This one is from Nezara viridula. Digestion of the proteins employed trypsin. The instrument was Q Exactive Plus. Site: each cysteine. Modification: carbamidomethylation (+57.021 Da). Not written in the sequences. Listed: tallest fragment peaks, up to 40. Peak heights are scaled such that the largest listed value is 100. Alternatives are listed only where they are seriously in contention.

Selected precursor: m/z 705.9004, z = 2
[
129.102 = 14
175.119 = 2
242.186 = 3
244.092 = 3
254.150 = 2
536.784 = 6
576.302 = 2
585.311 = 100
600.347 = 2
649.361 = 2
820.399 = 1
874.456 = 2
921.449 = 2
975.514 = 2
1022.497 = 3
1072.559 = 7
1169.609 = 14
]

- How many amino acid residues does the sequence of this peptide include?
  Peptide length = 12 residues.

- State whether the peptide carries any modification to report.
  None to report.

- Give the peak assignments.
  175.12 y1 +R; 874.46 y7; 975.51 y8 +T; 1072.56 y9 +P; 536.78 y9²⁺; 1169.61 y10 +P; 585.31 y10²⁺; 649.36 y11²⁺ +K; 242.19 b2 +LK; 576.30 y10-H2O²⁺

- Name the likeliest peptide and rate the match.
  LKPPTSEIQLER
Confidence in the match: firm, 99%

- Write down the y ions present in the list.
  y1, y7, y8, y9, y10 and y11.

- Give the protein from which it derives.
  Coatomer subunit epsilon (NEZAVI_LOCUS15253, A0A9P0HRA5), residues 33 to 44.